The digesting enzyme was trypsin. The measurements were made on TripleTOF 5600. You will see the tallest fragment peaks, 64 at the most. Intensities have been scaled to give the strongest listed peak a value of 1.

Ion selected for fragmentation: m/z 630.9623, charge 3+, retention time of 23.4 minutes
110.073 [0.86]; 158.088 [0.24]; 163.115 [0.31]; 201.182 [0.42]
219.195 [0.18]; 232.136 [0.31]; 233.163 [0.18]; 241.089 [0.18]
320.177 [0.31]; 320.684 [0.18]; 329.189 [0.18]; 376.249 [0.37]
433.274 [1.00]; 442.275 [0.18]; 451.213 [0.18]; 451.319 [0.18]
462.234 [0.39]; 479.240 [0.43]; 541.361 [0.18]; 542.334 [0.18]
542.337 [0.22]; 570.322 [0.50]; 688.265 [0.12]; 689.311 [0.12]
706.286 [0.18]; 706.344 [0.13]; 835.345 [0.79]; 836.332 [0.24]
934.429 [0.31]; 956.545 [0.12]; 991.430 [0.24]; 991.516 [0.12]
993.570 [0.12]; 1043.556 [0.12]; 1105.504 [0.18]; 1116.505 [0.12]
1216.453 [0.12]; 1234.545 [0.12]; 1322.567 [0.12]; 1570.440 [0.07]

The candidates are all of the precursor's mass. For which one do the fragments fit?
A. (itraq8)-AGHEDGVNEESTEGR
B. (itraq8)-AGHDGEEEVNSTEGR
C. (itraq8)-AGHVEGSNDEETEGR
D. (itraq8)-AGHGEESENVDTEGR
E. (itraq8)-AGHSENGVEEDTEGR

Answer: E

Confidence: 99%
What each peak is:
m/z 110.073: imm H
m/z 320.177: b4-H2O²⁺
m/z 329.189: b4²⁺
m/z 376.249: b1
m/z 433.274: b2
m/z 462.234: y4
m/z 479.240: b7²⁺
m/z 542.334: a3
m/z 570.322: b3
m/z 835.345: y7
m/z 934.429: y8
m/z 991.430: y9